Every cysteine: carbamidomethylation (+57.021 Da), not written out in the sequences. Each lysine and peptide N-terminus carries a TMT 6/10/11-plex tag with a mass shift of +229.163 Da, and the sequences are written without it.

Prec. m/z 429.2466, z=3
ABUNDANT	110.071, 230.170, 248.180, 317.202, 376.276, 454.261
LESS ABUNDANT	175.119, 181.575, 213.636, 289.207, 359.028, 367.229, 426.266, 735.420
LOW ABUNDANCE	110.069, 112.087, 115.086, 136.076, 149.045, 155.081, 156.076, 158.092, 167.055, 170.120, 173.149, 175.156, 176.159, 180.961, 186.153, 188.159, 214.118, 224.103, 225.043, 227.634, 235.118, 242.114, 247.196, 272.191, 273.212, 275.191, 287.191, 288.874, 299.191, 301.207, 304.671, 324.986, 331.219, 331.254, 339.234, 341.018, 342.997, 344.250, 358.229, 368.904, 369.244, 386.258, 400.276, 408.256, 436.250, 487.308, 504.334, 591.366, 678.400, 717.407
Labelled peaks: 230.170 -> cleaved tag, 110.071 -> immonium H, 454.261 -> b2, 376.276 -> y1, 317.202 -> b1, 426.266 -> a2, 289.207 -> a1, 735.420 -> y5, 155.081 -> internal-PG, 436.250 -> b2-H2O, 504.334 -> y2, 591.366 -> y3, 678.400 -> y4, 487.308 -> y2-NH3, 227.634 -> b2^2, 304.671 -> b4^2, 242.114 -> internal-PGS, 717.407 -> y5-H2O, 224.103 -> internal-PGS-H2O, 235.118 -> internal-HP
Rank 1: SHPGSSQK
Confidence: 0.99
Elemental formula: C49[13C]8H94N14[15N]2O17
Calculated mass: 1284.7192 Da
Mass error: -0.9 ppm
Cleavages seen: 7 of 7
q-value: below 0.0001
Observed mass: 1284.718 Da
Order not fixed by the main ion series: none

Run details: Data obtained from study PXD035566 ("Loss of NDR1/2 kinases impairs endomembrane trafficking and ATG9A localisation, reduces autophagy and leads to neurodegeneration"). Source organism: Mus musculus. Sample conditions: strain: C57BL/6J background; material: hippocampus; time: postnatal day 20; extract: total proteome (phospho-enrichment flow-through), high-pH reversed-phase fraction; tmt mix: 5 control and 5 Ndr1/2 double knockout hippocampi; fraction: high-pH fraction 4. Proteins were digested with trypsin. The instrument was Orbitrap Eclipse, and the fragmentation method was HCD.